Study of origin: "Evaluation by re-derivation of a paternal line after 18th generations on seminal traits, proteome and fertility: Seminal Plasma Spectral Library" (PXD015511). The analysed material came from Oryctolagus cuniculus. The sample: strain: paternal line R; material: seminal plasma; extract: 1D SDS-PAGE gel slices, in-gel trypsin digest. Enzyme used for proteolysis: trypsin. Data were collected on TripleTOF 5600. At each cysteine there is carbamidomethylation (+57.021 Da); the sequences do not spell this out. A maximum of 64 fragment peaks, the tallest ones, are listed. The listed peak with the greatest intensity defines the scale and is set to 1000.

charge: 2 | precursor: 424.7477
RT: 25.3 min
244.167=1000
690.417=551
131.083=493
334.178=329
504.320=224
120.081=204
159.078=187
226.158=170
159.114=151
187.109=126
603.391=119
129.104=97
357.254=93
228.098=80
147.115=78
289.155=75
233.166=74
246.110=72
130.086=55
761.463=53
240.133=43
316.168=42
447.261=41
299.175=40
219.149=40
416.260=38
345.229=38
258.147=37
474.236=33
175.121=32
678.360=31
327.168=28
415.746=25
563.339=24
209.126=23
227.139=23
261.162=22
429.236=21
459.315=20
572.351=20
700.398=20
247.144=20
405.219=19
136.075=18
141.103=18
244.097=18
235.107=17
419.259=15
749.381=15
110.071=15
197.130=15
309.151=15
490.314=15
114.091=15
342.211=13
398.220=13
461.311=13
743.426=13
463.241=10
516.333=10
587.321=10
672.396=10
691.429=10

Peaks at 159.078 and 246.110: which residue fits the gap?
The residue mass of serine (S) is 87.032, which matches the gap of 87.032.

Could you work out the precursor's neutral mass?
The m/z less the proton mass (1.00728), all multiplied by 2, is 847.481 Da.

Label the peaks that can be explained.
y1 +K at 147.115, y2 +P at 244.167, y3 +L at 357.254, y4 +F at 504.320, y5 +V at 603.391, y6 +S at 690.417, y7 +A at 761.463, b2 +SA at 159.078, b3 +S at 246.110, y1-18 at 129.104, y1-17 at 130.086, y2-18 at 226.158, y2-17 at 227.139, b3-18 at 228.098, b4-18 at 327.168, b5-18 at 474.236, b6-18 at 587.321, a2 at 131.083, p-18(2+) at 415.746, int SV-28 at 159.114, int SV at 187.109, int VF-28 at 219.149, int FL-28 at 233.166, int VF at 247.144, int ASV at 258.147, int FL at 261.162, int SVF-18 at 316.168, int SVF at 334.178, int ASVF at 405.219, int SVFL at 447.261, imm F at 120.081

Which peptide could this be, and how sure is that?
SASVFLPK (near certain, 99%)

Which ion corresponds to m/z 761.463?
m/z: 761.463 | Ion: y7 | Description: the last 7 residues (ASVFLPK), charge 1+

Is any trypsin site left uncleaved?
There are none.